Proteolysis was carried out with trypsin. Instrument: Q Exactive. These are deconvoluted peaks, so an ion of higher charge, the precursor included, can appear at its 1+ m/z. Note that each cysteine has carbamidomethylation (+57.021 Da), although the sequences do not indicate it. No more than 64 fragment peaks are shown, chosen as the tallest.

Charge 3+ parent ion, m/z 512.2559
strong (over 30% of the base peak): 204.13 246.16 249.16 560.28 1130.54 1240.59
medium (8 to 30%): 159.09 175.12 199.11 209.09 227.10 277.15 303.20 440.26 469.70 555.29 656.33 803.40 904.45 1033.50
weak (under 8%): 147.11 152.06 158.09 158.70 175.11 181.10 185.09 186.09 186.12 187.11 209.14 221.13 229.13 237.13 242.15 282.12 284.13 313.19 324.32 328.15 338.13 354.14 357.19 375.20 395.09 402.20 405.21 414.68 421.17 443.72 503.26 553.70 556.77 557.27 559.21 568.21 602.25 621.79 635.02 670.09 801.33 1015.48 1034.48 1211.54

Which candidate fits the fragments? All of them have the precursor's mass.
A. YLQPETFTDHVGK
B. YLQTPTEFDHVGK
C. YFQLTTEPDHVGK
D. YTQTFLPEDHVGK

Choice A (YLQPETFTDHVGK). The number of matched b and y ions is 12 for A, 8 for B, 5 for C and 5 for D.

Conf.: high
Fragment assignments:
a_2 249.16
y_11-H2O 1240.59
y_10 1130.54
y_2 204.13
PE-CO internal 199.11
PE internal 227.10
y_6 656.33
b_2 277.15
y_8 904.45
y_4 440.26
PE-H2O internal 209.09
y_3 303.20
y_9 1033.50
y_7 803.40
y_5 555.29
y_10-H2O 2+ 556.77
y_1 147.11
y_2-NH3 187.11
LQ internal 242.15
HV internal 237.13
b_3 405.21
PET internal 328.15
y_10-NH3 2+ 557.27
y_9-H2O 1015.48
y_8-H2O 2+ 443.72
y_2-H2O 186.12
HV-CO internal 209.14